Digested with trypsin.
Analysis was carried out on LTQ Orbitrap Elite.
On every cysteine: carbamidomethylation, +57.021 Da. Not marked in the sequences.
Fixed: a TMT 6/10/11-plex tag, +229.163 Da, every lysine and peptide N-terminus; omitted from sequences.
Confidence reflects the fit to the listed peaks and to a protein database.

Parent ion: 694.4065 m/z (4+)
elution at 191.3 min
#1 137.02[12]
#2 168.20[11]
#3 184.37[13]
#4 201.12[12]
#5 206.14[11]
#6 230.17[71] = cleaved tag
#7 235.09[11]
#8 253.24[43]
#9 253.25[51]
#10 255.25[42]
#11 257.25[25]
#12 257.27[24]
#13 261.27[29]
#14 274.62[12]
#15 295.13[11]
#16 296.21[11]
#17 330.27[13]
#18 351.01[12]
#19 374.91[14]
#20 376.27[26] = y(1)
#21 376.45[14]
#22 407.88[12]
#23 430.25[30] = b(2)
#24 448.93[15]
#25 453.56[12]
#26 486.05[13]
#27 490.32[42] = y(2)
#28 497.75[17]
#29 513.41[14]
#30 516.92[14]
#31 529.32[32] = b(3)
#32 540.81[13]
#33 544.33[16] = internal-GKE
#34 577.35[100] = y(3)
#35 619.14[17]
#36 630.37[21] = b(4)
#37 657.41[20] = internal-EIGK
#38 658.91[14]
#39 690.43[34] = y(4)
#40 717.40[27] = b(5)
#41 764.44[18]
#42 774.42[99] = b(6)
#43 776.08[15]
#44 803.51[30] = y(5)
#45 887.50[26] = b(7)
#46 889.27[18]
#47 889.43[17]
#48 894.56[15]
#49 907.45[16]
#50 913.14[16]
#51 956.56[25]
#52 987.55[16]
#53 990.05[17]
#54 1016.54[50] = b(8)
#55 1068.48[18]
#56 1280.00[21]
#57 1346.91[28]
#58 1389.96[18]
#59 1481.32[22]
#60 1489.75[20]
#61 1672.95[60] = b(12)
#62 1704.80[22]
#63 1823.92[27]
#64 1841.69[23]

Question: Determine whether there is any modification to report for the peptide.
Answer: No.

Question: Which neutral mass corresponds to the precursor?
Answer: 2773.597 Da, i.e. (m/z − 1.00728) × 4.

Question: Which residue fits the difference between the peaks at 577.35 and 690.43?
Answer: The distance between the peaks is 113.08, which fits the residue mass of leucine or isoleucine (L/I), 113.08.

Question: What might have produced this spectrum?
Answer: EAVTSGLEIGKEIGELLSNK
Confidence: 0.99
Lower-ranked matches: none found

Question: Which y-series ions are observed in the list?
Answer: y1, y2, y3, y4 and y5.

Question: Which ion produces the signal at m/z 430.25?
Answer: mz=430.25; ion=b(2); description=the first 2 residues (EA), charge 1+

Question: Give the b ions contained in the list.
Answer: b2, b3, b4, b5, b6, b7, b8 and b12.

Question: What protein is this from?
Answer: Uncharacterized protein (MGAL_10B019598, A0A8B6FN32), residues 35 to 54.